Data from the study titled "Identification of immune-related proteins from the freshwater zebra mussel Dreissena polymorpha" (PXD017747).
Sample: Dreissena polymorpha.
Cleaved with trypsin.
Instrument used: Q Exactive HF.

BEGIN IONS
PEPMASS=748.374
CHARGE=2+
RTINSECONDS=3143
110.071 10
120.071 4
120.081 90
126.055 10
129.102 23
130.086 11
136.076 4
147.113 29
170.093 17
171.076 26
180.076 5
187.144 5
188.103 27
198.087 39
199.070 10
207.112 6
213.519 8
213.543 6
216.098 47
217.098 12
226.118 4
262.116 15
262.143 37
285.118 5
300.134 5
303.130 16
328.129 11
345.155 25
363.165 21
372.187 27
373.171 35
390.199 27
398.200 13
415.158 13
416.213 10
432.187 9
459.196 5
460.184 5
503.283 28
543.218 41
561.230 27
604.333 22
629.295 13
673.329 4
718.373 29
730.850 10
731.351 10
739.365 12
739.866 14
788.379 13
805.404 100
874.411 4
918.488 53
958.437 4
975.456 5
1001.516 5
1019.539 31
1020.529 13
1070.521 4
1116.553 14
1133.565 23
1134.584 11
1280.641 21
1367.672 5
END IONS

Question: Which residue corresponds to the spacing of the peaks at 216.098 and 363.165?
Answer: The gap comes to 147.067. The residue that fits is phenylalanine (F), residue mass 147.068.

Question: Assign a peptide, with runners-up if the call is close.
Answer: QSFNTLSNTLQDK
Estimated probability: 99%

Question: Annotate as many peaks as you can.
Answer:
- imm. F, 120.081
- y1-18, 129.102
- y1-17, 130.086
- y1, 147.113
- a2, 188.103
- b2-18, 198.087
- b2-17, 199.070
- b2, 216.098
- y2, 262.143
- int SNT-18, 285.118
- int SNT, 303.130
- b3-18, 345.155
- b3, 363.165
- y3-18, 372.187
- y3-17, 373.171
- y3, 390.199
- int NTLS, 416.213
- b4-18, 459.196
- b4-17, 460.184
- y4, 503.283
- b5-17, 561.230
- y5, 604.333
- b6-18, 673.329
- y6, 718.373
- precursor-18^2+, 739.365
- precursor-17^2+, 739.866
- y7-17, 788.379
- y7, 805.404
- b8-18, 874.411
- y8, 918.488
- b9-18, 975.456
- y9-18, 1001.516
- y9, 1019.539
- y10-17, 1116.553
- y10, 1133.565
- y11, 1280.641
- y12, 1367.672

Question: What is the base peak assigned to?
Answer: m/z 805.404 is assigned as y7, that is, the last 7 residues (SNTLQDK), charge 1+.

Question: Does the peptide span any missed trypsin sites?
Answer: There are none.